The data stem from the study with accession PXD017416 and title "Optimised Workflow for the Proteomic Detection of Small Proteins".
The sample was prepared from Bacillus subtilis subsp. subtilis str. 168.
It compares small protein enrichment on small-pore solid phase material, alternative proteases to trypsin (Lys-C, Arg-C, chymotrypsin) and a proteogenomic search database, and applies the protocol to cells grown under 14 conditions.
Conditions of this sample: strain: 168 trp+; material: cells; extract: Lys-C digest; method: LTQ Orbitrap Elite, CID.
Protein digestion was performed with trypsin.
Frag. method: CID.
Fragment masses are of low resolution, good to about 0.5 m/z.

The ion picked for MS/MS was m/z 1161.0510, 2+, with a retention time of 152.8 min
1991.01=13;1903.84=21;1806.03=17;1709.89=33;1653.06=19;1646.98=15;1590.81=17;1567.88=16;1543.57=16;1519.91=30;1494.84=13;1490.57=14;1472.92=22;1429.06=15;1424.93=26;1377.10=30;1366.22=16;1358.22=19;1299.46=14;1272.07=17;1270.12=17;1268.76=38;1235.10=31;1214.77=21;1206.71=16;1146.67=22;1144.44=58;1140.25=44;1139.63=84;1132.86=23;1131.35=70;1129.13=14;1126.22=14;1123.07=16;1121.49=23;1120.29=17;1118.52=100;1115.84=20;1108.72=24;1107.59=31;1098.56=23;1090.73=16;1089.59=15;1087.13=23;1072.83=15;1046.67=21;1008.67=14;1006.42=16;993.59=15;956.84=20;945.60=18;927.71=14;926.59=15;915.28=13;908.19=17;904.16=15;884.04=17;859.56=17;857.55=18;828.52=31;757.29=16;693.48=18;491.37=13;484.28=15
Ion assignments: y8 (857.55), y10 +YS (1107.59), y11 +V (1206.71), y20^2 (1046.67), b7 (757.29), b8 +A (828.52), b11 +SSI (1115.84), b12 +V (1214.77), y9-18 (926.59), y10-18 (1089.59), y10 iso1 (1108.72)
What it could be:
- [Carbamyl]-DADLDLAASSIVYSAFGYSGQK	40%
Precursor neutral mass: 2320.087 Da